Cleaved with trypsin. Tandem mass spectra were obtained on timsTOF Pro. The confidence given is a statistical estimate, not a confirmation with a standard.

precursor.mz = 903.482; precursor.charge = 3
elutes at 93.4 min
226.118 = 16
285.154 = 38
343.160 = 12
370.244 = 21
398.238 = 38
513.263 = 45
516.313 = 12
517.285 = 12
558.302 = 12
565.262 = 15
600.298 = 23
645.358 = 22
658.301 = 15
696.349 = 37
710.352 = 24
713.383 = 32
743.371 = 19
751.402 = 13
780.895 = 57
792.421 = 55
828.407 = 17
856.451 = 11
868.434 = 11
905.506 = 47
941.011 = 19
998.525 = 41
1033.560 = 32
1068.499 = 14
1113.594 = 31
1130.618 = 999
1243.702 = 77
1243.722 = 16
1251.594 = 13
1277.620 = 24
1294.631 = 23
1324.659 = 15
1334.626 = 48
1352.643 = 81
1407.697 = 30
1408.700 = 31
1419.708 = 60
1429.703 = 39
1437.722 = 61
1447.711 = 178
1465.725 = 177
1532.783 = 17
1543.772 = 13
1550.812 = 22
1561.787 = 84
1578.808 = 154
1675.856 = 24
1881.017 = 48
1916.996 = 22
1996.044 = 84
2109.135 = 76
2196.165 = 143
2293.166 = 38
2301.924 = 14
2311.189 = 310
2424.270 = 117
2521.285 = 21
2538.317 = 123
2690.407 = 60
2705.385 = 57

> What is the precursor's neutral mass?
2707.424 Da, which is the difference m/z − 1.00728 multiplied by 3.

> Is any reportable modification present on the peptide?
No, none.

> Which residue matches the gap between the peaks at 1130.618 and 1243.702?
The gap equals 113.084 and corresponds to leucine or isoleucine (L/I), which has a residue mass of 113.084.

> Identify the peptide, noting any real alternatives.
GLNLDSLDGTGHATLIPQLFEQLQK (0.99)

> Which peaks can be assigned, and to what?
internal PQ = 226.118, b3+ = 285.154, internal NLD = 343.160, y3-H2O+ = 370.244, b4+ = 398.238, b5+ = 513.263, y4+ = 516.313, y8++ = 517.285, b6+ = 600.298, y5+ = 645.358, b7-NH3+ = 696.349, b7+ = 713.383, internal PQLFEQ = 743.371, b16-H2O++ = 780.895, y6+ = 792.421, b8+ = 828.407, y7+ = 905.506, y17++ = 941.011, y18++ = 998.525, y8+ = 1033.560, y9-NH3+ = 1113.594, y9+ = 1130.618, y10+ = 1243.702, b13+ = 1251.594, b14-H2O+ = 1334.626, b14+ = 1352.643, a15+ = 1437.722, b15-H2O+ = 1447.711, b15+ = 1465.725, a16+ = 1550.812, b16-NH3+ = 1561.787, b16+ = 1578.808, b17+ = 1675.856, y17+ = 1881.017, b19+ = 1916.996, y18+ = 1996.044, y19+ = 2109.135, y20+ = 2196.165, y21-H2O+ = 2293.166, y21+ = 2311.189, y22+ = 2424.270, y23-NH3+ = 2521.285, y23+ = 2538.317

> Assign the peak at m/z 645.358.
It is y5+ at m/z 645.358: the last 5 residues (EQLQK), charge 1+.

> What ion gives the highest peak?
The annotation at m/z 1130.618 is y9+, which stands for the last 9 residues (PQLFEQLQK), charge 1+.